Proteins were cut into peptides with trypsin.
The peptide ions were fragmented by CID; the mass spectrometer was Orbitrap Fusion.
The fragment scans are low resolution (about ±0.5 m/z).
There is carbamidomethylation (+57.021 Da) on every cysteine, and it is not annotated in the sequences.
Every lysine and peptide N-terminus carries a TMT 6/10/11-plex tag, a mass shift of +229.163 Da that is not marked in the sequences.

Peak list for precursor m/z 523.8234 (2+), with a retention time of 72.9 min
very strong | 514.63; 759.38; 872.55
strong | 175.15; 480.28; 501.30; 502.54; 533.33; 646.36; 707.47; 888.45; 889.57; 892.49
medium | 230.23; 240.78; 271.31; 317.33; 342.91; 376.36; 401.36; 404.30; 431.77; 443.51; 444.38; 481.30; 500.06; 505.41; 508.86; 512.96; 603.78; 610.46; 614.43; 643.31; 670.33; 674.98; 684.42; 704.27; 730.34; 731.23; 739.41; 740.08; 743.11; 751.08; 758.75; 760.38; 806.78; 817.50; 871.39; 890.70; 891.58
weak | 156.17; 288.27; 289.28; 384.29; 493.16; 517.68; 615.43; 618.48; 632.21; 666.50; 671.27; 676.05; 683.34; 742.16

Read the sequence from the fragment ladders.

The uncharged mass of the precursor at m/z 523.8234 (2+) is 1045.632 Da.

The y ions, taken from the C-terminus, build up from water plus a proton (19.018):
y1 175.15: +156.13 = R
y2 288.27: +113.12 = L/I
y3 401.36: +113.09 = L/I
y5 643.31: +241.95 = a gap that fits E + L/I, or N + Q (order open)
y6 730.34: +87.03 = S
MH+ minus the last y ion: 316.30 = S with the terminal +229.16

b fragments, read from the N-terminus, starting with one proton (1.007):
b1 317.33: +316.32 = S with the terminal +229.16
b2 404.30: +86.97 = S
b3 533.33: +129.03 = E
b4 646.36: +113.03 = L/I
b5 759.38: +113.02 = L/I
b6 872.55: +113.17 = L/I
Subtract the last b ion from the whole peptide (MH+, less water): 156.08 = R

The peptide in the match is SSELLIR, at 1045.633 Da by calculation. Note that the steps do not separate L from I.

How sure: high
Peak identities:
| m/z | ion |
|---|---|
| 175.15 | y1 |
| 288.27 | y2 |
| 317.33 | b1 |
| 376.36 | a2 |
| 384.29 | y3-NH3 |
| 401.36 | y3 |
| 404.30 | b2 |
| 505.41 | a3 |
| 514.63 | prec-H2O^2 |
| 533.33 | b3 |
| 643.31 | y5 |
| 646.36 | b4 |
| 730.34 | y6 |
| 731.23 | y6 M+1 |
| 759.38 | b5 |
| 760.38 | b5 M+1 |
| 872.55 | b6 |